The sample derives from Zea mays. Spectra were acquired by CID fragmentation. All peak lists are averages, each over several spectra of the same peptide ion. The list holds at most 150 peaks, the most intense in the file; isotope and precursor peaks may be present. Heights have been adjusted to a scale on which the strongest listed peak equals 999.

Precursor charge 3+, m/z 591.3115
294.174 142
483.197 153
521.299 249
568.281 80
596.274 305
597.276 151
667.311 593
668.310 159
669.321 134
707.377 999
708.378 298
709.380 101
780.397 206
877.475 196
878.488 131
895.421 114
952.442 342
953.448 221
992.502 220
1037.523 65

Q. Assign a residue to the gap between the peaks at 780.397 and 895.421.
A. The observed gap, 115.024, agrees with the residue mass of aspartate (D), 115.027.

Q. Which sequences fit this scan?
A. DMVHLAIDGIWQVFK, probability 99%

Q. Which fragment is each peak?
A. y2+ at 294.17, y4+ at 521.30, y5+ at 707.38, y7+ at 877.48, y8+ at 992.50, b4+ at 483.20, b5+ at 596.27, b6+ at 667.31, b7+ at 780.40, b8+ at 895.42, b9+ at 952.44, a5+ at 568.28, b5+ 13C at 597.28, b6+ 13C at 668.31, b6+ 13C2 at 669.32, y5+ 13C at 708.38, y5+ 13C2 at 709.38, y7+ 13C at 878.49, b9+ 13C at 953.45

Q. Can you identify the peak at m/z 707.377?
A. You are looking at y5+ at m/z 707.377, which corresponds to the last 5 residues (WQVFK), charge 1+.

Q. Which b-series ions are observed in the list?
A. b4, b5, b6, b7, b8 and b9.

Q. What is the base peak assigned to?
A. m/z 707.377 is identified as y5+, representing the last 5 residues (WQVFK), charge 1+.